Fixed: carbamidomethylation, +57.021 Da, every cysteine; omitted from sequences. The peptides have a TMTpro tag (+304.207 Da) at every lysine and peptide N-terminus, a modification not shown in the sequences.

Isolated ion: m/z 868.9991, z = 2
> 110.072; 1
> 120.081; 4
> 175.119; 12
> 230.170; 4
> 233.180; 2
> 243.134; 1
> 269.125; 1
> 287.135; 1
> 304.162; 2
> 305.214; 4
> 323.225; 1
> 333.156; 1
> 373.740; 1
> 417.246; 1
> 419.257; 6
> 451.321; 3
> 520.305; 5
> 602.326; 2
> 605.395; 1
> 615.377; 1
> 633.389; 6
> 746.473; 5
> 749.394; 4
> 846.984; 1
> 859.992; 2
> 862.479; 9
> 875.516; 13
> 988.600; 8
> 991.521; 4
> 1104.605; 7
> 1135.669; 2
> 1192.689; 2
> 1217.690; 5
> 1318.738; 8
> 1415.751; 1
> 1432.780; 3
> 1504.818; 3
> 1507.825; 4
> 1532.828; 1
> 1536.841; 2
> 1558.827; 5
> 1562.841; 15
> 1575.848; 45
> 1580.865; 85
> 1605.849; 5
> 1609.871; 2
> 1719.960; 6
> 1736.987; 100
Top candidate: NTLLELFGQIER
Confidence: 99%
PTMs: only the fixed ones
Formula: C72[13C]7H130N18[15N]2O23
Theoretical neutral mass: 1735.9793 Da
Explained intensity: 52%
Cleavages seen: 11 of 11
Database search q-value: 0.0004
Protein match: WD repeat-containing protein 37 (WDR37, A0A9F5IQ09)
Neutral mass: 1735.984 Da
Order not fixed by the main ion series: none
Interpreted peaks: 120.081 = imm. F; 175.119 = y1; 287.135 = y2-NH3; 304.162 = y2; 305.214 = whole tag; 333.156 = internal FGQ; 417.246 = y3; 419.257 = b1; 520.305 = b2; 602.326 = y5; 605.395 = a3; 615.377 = b3-H2O; 633.389 = b3; 746.473 = b4; 749.394 = y6; 859.992 = parent-H2O++; 862.479 = y7; 875.516 = b5; 988.600 = b6; 991.521 = y8; 1104.605 = y9; 1135.669 = b7; 1192.689 = b8; 1217.690 = y10; 1318.738 = y11; 1736.987 = parent

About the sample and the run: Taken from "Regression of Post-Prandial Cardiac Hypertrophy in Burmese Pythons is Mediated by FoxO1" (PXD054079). The sample derives from Python bivittatus. Recorded for this sample: material: heart ventricle tissue; mixed: pooled feeding timepoints (TMT multiplex). Proteolytic enzyme: trypsin. These spectra were measured on Q Exactive HF-X. Fragments with a clear isotope pattern were recalculated as singly charged ions.